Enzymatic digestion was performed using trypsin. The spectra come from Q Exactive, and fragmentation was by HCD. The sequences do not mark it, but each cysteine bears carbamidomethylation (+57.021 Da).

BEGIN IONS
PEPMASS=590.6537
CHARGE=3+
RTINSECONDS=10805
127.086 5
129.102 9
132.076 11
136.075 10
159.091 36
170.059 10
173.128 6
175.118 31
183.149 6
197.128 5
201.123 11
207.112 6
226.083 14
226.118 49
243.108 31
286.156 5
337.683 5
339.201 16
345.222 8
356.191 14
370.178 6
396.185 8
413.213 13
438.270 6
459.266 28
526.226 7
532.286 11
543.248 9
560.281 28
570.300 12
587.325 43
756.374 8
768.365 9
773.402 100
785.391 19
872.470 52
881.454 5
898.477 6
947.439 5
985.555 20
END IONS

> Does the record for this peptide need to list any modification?
None to report.

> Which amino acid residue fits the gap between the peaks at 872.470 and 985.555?
The interval measures 113.085 and matches leucine or isoleucine (L/I), residue mass 113.084.

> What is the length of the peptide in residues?
Length: 15 residues.

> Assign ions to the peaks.
y6	773.402
y7	872.470
PQ internal	226.118
y5	587.325
Imm-W	159.091
y1	175.118
b2	243.108
b5	560.281
y4	459.266
y8	985.555
b7	785.391
PQI internal	339.201
b3	356.191
b2-NH3	226.083
b4	413.213
y5-NH3	570.300
a5	532.286
b7-NH3	768.365
b4-NH3	396.185
y3	345.222
y6-NH3	756.374
b8	898.477
PQIV internal	438.270
VW internal	286.156
b8-NH3	881.454

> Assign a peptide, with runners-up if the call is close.
NQLGFPQIVWQNAVR
Confidence: high
Also possible: none